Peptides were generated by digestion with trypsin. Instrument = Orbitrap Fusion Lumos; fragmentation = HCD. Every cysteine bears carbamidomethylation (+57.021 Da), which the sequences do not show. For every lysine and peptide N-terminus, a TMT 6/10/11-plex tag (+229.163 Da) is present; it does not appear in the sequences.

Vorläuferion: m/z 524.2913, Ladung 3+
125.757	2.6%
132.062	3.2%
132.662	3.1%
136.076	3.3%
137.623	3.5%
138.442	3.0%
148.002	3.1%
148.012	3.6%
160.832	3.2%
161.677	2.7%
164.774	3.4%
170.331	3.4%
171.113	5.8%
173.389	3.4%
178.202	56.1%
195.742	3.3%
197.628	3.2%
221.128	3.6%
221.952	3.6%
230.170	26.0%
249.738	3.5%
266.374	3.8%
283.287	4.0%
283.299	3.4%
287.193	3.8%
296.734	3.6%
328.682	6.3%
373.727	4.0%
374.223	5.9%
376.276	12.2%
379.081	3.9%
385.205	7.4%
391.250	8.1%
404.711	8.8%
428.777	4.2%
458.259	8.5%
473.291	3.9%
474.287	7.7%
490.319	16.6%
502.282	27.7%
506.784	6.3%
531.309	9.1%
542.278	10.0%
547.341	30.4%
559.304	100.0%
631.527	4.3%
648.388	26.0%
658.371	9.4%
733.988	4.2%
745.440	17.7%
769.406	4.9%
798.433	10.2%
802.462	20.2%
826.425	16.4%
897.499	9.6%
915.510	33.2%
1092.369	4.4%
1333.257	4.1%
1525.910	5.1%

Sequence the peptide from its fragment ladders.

The precursor's neutral mass is 1569.852 Da, given m/z 524.2913 and charge 3+.

y ions: C-terminus first, starting mass water plus a proton (19.018):
y1 376.276: +357.258 = K(+229.16)
y2 490.319: +114.043 = N
y3 547.341: +57.022 = G
y4 648.388: +101.047 = T
y5 745.440: +97.052 = P
y6 802.462: +57.022 = G
y7 915.510: +113.048 = P(+15.99)
Difference between MH+ and the last y ion: 655.35 = an unassigned stretch

b series (read from the N-terminus; start 1.007, a proton):
b1 287.193: +286.186 = G with the terminal +229.16
b2 374.223: +87.030 = S
b3 502.282: +128.059 = Q
b4 559.304: +57.022 = G
b 769.406: +210.102 = an unassigned stretch
b 826.425: +57.019 = G

Between the cleavages of b 559.304 and y 915.510, by the precursor mass: 97.05 = P

This spectrum was matched to GSQGPP(ox)GPTGNK, which has a computed mass of 1569.852 Da.

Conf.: 90%
Assigned peaks: 230.170: tag ion; 287.193: b1; 374.223: b2; 376.276: y1; 458.259: y7²⁺; 473.291: y2-NH3; 474.287: a3; 490.319: y2; 502.282: b3; 506.784: y8²⁺; 531.309: a4; 542.278: b4-NH3; 547.341: y3; 559.304: b4; 648.388: y4; 745.440: y5; 769.406: b6; 798.433: a7; 802.462: y6; 826.425: b7; 897.499: y7-H2O; 915.510: y7